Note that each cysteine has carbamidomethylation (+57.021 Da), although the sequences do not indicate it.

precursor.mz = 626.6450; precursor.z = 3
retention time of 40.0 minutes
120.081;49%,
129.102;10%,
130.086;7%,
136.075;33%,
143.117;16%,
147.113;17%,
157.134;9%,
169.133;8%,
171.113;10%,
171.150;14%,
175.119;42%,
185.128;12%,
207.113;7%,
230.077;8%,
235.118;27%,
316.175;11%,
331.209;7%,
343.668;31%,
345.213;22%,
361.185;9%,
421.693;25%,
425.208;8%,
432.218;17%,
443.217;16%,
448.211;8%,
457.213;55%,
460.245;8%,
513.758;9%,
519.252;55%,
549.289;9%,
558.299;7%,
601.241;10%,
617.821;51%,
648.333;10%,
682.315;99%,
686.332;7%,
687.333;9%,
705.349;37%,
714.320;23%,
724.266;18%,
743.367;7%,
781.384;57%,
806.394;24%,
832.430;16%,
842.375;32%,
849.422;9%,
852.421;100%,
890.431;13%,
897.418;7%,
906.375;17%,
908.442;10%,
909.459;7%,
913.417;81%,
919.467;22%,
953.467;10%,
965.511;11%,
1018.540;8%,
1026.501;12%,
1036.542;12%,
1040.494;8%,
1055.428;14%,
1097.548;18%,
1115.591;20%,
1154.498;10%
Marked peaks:
y1	175.119
y3	361.185
y4	432.218
y5	519.252
y6	682.315
y7	781.384
y8	852.421
y9	965.511
y10	1036.542
b6	601.241
b7	714.320
b8	842.375
b8^2	421.693
b9	913.417
b9^2	457.213
b10	1026.501
b10^2	513.758
b11	1097.548
y10-H2O	1018.540
b9-CH4SO	849.422
b9-H2O^2	448.211
a7	686.332
int GI-CO	143.117
int AI-CO	157.134
int GI	171.113
int AI	185.128
Imm-Y	136.075
Peptide call: TAHSM(+15.99)GIQAIAVYSAADR
Reliability: very high
Modifications: oxidation on M5
Elemental formula: C79H128N24O27S
Calculated mass: 1876.9101 Da
Mass error: +1.6 ppm
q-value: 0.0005
Source protein: Biotin carboxylase (lpg1829, Q5ZUG9)
Residues: 43-60
Organism: Legionella pneumophila
Observed mass: 1876.913 Da

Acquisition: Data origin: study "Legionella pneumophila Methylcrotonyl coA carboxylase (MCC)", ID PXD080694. Species listed for the study: Legionella pneumophila subsp. pneumophila and Legionella pneumophila subsp. pneumophila str. Philadelphia 1. Sample details: strain: Philadelphia 1 (ATCC 33152); extract: StrepXT affinity purification, SDS-PAGE gel band. Protease for the digest: trypsin. Acquisition instrument: Orbitrap Exploris 240.